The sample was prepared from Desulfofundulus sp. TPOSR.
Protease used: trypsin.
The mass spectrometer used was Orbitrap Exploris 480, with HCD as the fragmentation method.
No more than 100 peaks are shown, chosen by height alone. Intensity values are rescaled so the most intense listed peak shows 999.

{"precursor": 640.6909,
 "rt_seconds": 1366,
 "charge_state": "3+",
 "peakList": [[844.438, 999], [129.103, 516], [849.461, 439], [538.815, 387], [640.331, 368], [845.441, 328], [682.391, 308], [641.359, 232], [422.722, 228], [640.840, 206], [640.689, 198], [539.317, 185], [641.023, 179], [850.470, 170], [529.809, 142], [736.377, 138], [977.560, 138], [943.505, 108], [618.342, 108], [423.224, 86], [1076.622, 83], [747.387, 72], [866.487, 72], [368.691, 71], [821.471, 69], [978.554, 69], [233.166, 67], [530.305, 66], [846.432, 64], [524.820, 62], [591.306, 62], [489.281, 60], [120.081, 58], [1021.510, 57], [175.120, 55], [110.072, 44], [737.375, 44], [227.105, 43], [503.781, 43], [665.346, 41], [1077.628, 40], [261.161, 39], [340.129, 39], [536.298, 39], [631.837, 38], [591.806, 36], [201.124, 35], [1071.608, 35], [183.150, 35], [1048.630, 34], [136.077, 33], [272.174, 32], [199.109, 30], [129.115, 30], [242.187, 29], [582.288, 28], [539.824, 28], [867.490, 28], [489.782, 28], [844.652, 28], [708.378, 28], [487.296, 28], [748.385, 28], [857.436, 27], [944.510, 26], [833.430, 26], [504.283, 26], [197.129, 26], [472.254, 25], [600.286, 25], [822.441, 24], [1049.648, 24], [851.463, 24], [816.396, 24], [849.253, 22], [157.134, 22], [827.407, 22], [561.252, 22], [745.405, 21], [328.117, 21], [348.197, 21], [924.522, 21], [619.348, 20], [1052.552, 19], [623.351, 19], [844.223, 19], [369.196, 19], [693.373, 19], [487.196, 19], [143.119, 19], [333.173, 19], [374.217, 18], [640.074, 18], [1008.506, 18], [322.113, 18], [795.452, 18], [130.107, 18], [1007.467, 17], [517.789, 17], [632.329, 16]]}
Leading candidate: RHLEEALKVPEMIQAR
Conf.: secure
Other possibilities: none
Calculated monoisotopic mass: 1919.0411 Da; Precursor mass error: +5.1 ppm; Matched intensity: 64%; Bonds covered: 11 of 15; Source protein: Tetratricopeptide repeat-containing protein (SAMN02745219_01555, A0A1M6FUH9); Protein positions: 191-206; Neutral mass: 1919.051 Da
Peak labels: 175.120: y1 +R, 374.217: y3 +QA, 487.296: y4 +I, 618.342: y5 +M, 747.387: y6 +E, 844.438: y7 +P, 422.722: y7++, 943.505: y8 +V, 472.254: y8++, 1071.608: y9 +K, 536.298: b4, 665.346: b5 +E, 333.173: b5++, 736.377: b6 +A, 368.691: b6++, 849.461: b7 +L, 977.560: b8 +K, 489.281: b8++, 1076.622: b9 +V, 538.815: b9++, 827.407: y7-NH3, 529.809: b9-H2O++, 708.378: b12-H2O++, 129.115: a1, 821.471: a7, 1048.630: a9, 640.689: parent+++, 197.129: int. VP, 199.109: int. PE-CO, 227.105: int. PE, 242.187: int. LK, 110.072: immonium H, 369.196: b6++ isotope, 423.224: y7++ isotope, 489.782: b8++ isotope, 539.317: b9++ isotope, 539.824: b9++ 2nd isotope, 619.348: y5 isotope, 641.023: parent+++ isotope, 641.359: parent+++ 2nd isotope, 737.375: b6 isotope, 748.385: y6 isotope, 845.441: y7 isotope, 850.470: b7 isotope, 944.510: y8 isotope, 978.554: b8 isotope, 1077.628: b9 isotope